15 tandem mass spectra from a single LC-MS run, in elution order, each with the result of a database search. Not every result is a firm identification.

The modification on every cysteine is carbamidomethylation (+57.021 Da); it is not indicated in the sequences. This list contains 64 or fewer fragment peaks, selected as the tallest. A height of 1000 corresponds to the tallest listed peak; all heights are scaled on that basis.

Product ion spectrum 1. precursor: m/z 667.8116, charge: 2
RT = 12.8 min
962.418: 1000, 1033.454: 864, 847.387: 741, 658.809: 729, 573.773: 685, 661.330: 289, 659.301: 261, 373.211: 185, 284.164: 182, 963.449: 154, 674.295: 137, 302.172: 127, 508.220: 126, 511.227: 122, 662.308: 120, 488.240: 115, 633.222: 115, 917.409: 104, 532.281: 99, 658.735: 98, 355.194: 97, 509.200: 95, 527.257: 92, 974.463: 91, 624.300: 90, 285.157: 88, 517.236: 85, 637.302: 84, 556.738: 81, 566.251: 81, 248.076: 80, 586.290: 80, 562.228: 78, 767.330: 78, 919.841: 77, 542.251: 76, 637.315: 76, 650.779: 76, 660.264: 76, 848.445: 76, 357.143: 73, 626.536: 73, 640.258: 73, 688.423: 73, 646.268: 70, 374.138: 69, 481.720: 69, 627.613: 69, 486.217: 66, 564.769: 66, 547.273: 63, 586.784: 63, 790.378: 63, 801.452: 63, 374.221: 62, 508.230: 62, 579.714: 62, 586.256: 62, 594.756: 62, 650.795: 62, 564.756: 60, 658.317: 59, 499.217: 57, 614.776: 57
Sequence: unassigned
Precursor neutral mass: 1333.609 Da

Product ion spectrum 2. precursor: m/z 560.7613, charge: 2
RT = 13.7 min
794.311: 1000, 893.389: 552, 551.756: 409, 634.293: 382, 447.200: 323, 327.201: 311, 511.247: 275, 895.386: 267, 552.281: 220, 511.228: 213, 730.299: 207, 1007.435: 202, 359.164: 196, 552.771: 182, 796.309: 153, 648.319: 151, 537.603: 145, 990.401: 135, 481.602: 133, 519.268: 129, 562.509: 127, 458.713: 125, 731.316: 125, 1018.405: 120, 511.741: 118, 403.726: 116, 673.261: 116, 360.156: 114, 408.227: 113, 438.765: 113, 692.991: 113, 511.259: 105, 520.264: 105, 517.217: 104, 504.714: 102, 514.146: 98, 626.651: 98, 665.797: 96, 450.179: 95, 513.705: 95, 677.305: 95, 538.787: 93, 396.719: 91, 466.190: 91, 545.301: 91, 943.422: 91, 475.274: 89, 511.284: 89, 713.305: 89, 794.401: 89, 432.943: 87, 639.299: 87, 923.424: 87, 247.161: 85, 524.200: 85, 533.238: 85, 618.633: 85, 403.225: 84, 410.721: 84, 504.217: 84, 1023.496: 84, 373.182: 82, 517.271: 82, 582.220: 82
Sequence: NLVCEDGWK
ID confidence: long shot
Could also be: none in contention
Precursor neutral mass: 1119.508 Da
Fragment ions: y6 794.311; y7 893.389; precursor-18(2+) 551.756; y5 634.293; y7(2+) 447.200; b3 327.201; b6 731.316; b6-18 713.305; y3-17 373.182

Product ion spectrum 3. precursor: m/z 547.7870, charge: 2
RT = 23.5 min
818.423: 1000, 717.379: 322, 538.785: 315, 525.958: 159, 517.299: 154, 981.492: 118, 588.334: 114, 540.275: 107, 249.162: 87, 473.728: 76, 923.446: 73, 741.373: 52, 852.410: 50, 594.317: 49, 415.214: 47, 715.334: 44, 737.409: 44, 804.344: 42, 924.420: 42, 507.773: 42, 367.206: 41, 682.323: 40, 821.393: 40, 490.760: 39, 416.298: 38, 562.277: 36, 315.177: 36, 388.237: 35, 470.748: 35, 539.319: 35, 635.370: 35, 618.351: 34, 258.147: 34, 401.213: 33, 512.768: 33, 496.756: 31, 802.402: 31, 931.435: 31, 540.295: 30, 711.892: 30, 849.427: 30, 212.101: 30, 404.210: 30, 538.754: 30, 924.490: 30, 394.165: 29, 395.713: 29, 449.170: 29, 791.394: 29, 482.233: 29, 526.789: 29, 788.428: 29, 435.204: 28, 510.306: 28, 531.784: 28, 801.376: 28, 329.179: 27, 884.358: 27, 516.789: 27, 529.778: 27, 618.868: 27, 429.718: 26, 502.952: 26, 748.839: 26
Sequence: LYTEALQEK
ID confidence: very likely
Could also be: none in contention
Monoisotopic mass: 1093.5655 Da
Precursor error: -5.6 ppm
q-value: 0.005
Precursor neutral mass: 1093.559 Da
Fragment ions: y7 818.423; y6 717.379; precursor-18(2+) 538.785; y4 517.299; y8 981.492; y5 588.334; a2 249.162; y2-18 258.147; b7-17 802.402; b8-17 931.435; y3 404.210

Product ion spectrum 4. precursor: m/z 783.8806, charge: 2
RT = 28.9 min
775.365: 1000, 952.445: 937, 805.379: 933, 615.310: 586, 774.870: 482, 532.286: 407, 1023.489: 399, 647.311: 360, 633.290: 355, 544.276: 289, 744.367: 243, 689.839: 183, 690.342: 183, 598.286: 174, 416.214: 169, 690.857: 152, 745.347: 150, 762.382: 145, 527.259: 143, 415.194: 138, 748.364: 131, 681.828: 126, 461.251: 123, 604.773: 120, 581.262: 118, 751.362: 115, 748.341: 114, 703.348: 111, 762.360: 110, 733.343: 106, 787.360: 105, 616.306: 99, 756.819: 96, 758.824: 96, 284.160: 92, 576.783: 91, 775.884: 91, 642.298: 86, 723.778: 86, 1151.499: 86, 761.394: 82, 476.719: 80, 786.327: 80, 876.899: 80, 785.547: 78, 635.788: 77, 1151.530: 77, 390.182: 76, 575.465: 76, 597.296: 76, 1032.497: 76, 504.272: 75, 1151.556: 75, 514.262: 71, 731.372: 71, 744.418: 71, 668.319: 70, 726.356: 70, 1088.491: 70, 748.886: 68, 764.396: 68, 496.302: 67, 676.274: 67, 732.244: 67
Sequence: none found
Precursor neutral mass: 1565.747 Da

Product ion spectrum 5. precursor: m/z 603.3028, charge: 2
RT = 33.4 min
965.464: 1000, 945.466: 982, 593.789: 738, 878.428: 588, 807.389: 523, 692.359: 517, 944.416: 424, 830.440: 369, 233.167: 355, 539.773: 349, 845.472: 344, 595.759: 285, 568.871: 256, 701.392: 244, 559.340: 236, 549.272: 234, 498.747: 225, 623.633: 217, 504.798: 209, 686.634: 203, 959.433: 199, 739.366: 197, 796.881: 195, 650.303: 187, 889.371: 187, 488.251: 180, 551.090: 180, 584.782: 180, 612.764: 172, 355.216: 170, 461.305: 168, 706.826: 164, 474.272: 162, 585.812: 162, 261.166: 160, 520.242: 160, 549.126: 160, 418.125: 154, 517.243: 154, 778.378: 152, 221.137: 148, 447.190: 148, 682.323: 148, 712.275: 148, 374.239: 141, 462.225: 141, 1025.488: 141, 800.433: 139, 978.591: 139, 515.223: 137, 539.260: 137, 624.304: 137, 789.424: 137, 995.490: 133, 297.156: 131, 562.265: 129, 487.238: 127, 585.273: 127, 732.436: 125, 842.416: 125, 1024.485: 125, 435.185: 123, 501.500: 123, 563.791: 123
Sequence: no reliable match
Precursor neutral mass: 1204.591 Da

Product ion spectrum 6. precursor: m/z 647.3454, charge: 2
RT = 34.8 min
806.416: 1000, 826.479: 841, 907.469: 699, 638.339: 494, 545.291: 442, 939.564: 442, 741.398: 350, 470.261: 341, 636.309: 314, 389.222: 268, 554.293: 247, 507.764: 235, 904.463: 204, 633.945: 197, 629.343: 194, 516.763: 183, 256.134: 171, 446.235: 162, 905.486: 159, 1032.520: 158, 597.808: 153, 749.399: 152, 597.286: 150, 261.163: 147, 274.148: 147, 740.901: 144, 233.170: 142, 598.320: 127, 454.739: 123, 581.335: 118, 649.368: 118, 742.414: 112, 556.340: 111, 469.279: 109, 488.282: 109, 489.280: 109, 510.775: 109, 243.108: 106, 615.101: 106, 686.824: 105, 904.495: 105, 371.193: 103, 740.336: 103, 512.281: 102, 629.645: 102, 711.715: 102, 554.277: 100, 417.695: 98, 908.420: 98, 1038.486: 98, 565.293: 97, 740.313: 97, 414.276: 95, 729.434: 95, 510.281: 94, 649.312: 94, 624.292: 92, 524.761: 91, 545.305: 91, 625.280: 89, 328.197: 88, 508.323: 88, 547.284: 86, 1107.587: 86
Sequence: not identified
Precursor neutral mass: 1292.676 Da

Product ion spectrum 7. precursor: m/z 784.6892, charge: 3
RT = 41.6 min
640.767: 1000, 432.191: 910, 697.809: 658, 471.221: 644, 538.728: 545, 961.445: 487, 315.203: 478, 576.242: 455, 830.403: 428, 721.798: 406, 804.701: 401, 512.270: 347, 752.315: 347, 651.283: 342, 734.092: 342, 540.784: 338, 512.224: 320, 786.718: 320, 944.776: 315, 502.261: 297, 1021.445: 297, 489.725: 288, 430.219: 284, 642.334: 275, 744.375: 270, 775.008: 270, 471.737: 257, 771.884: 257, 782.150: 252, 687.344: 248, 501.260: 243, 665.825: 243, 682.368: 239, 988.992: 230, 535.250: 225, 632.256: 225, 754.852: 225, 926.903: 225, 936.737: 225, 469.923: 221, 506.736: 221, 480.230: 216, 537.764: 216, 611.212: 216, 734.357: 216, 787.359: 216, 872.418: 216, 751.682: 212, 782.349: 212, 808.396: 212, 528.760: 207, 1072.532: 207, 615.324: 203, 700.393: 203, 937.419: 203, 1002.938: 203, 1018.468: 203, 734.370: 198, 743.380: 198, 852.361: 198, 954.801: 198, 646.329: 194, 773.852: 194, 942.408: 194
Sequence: no confident match
Precursor neutral mass: 2351.046 Da

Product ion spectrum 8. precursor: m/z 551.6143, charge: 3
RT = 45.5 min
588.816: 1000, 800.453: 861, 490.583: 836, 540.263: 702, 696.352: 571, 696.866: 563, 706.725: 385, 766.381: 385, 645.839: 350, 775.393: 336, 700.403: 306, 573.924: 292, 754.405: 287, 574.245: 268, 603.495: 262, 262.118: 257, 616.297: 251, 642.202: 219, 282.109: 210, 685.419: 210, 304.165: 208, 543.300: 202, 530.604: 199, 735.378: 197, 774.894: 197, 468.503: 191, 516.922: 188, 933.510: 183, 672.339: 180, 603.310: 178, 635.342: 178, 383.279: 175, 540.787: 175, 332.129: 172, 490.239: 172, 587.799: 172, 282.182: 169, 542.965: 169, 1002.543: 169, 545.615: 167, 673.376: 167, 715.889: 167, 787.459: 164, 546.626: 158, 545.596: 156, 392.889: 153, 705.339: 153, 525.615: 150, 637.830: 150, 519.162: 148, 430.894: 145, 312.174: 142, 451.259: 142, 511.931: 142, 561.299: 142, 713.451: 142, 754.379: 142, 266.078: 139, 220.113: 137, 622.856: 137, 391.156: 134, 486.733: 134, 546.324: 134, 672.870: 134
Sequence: unknown
Precursor neutral mass: 1651.821 Da

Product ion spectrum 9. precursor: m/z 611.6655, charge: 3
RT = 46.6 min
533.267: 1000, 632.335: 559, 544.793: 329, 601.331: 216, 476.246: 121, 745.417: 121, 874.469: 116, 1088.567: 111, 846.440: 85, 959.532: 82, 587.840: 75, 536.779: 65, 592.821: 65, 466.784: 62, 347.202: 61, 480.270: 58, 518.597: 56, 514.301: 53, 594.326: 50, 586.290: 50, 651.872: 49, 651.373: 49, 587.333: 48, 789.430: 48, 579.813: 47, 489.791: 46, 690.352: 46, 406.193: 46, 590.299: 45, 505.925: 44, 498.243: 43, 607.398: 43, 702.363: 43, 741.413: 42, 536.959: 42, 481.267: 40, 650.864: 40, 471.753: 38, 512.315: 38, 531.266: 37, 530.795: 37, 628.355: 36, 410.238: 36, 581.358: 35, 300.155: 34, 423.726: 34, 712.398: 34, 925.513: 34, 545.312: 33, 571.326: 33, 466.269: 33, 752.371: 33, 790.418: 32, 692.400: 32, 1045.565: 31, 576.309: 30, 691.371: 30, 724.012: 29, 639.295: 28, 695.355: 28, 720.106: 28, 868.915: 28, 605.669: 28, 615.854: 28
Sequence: LKESEKMLEVLQEEK
ID confidence: long shot
Could also be: none in contention
Precursor neutral mass: 1831.975 Da
Fragment ions: y4 533.267; b9(2+) 544.793; y6 745.417; y7 874.469; b9 1088.567; b7 846.440; b8 959.532; b8(2+) 480.270; b10(2+) 594.326; b11(2+) 650.864; b8-17(2+) 471.753; b7(2+) 423.726; precursor-18(3+) 605.669

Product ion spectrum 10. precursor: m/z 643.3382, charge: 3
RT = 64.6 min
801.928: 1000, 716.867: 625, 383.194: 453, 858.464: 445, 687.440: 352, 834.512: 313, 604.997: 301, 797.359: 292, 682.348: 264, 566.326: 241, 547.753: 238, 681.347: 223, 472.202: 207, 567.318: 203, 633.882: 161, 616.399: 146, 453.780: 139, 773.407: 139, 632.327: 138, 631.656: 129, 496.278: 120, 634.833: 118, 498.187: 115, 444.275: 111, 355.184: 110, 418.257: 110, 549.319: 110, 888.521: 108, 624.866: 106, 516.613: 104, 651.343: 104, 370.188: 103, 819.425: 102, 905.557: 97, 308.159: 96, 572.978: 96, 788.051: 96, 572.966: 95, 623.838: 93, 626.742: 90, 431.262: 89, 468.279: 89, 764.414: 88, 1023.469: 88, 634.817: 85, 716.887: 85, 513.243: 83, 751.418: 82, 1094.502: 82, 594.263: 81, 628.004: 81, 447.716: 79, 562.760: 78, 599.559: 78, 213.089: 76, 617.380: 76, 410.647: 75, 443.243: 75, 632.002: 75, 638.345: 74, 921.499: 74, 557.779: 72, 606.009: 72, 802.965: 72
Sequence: EVPVAGEDRWFKLEPR
ID confidence: long shot
Could also be: none in contention
Precursor neutral mass: 1926.993 Da
Fragment ions: y13(2+) 801.928; y11(2+) 716.867; b8 797.359; b7 682.348; y8(2+) 566.326; b5 496.278; b3-18 308.159; y9(2+) 623.838; b13(2+) 764.414; b11-18(2+) 634.817

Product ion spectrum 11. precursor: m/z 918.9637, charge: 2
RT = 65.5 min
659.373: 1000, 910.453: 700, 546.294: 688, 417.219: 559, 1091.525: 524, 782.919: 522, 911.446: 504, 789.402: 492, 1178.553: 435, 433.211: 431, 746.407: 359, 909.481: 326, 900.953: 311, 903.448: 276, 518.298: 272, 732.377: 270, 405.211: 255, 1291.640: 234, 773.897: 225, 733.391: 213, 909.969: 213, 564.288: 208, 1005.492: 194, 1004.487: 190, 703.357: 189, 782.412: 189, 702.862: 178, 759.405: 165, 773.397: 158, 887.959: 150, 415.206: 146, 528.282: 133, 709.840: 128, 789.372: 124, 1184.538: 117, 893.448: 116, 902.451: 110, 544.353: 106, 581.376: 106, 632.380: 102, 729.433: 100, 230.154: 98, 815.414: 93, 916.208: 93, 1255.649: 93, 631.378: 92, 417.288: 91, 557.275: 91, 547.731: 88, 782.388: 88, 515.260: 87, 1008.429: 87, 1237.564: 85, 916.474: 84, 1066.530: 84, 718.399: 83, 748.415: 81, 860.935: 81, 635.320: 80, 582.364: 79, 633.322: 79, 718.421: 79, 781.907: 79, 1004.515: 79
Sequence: no reliable match
Precursor neutral mass: 1835.913 Da

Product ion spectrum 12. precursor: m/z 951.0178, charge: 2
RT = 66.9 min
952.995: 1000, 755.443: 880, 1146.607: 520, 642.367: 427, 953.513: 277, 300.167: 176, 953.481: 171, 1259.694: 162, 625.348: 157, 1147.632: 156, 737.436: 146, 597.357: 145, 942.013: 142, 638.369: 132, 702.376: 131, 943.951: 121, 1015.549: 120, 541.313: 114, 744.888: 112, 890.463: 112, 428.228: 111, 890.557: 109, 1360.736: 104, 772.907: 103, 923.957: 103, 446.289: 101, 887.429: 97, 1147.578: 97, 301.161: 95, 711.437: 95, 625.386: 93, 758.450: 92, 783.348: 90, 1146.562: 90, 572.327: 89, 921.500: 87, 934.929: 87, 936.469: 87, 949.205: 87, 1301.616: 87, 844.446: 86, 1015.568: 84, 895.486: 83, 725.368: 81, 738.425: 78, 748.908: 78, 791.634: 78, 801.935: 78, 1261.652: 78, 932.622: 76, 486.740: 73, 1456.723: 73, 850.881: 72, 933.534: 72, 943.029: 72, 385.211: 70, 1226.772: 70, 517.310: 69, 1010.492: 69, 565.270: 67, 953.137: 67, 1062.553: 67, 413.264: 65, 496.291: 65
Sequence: no confident match
Precursor neutral mass: 1900.021 Da

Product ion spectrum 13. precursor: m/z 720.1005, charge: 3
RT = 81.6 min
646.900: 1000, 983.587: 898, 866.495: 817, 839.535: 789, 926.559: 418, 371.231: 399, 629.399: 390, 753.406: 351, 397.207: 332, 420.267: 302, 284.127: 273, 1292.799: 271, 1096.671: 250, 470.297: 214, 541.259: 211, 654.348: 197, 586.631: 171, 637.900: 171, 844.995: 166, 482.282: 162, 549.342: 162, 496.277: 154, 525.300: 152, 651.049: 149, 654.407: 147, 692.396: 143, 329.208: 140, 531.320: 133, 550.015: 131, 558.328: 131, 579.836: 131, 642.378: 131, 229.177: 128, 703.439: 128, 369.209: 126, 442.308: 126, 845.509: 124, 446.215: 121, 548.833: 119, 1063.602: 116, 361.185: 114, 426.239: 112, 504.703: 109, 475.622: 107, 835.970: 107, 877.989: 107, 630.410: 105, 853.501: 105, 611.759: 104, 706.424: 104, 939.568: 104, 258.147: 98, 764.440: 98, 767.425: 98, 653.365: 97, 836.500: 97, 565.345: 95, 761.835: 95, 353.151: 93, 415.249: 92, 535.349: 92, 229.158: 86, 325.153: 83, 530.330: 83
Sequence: no peptide assigned
Precursor neutral mass: 2157.280 Da

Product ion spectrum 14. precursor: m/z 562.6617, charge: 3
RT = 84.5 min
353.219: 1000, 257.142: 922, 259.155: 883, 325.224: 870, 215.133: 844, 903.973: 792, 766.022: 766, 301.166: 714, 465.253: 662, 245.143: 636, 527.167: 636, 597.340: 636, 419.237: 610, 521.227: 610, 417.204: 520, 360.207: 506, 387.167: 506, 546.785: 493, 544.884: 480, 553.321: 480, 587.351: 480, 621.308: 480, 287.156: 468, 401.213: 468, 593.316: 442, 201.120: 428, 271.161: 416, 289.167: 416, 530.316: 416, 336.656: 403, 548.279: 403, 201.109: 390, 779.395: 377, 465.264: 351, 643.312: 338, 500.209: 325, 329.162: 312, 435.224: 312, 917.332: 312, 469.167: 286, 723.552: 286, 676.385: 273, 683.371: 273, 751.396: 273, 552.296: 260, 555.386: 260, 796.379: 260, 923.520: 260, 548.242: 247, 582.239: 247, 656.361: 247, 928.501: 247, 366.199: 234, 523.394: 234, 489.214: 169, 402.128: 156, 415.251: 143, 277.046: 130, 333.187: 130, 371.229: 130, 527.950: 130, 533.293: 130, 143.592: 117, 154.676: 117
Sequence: not identified
Precursor neutral mass: 1684.963 Da

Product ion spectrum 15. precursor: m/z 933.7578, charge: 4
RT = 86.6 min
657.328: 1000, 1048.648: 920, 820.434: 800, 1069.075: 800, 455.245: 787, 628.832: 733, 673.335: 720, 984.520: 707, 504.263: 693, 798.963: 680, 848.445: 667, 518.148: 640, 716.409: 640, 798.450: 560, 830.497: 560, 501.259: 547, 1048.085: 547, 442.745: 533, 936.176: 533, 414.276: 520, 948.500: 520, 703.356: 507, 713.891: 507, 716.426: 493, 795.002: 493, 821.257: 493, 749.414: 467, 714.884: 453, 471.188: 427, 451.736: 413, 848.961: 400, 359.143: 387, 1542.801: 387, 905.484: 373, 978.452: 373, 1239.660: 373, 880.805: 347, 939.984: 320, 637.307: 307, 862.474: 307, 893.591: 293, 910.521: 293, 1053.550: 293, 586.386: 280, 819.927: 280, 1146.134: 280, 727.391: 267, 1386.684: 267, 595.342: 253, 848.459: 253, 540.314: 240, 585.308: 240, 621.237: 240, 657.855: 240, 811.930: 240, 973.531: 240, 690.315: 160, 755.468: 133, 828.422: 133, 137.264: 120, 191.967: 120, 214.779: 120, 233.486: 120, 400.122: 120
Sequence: none found
Precursor neutral mass: 3731.002 Da

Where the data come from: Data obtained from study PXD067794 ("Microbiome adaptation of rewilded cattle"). Sample from Bos taurus. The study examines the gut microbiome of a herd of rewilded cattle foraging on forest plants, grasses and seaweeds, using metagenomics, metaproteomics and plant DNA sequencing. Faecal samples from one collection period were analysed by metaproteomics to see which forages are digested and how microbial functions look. Sample details: material: feces; setting: rewilded free-ranging herd, forest and coastal foraging; extract: microbial cell protein, in-gel tryptic digest. Proteins were cut into peptides with trypsin. Instrument | timsTOF Pro.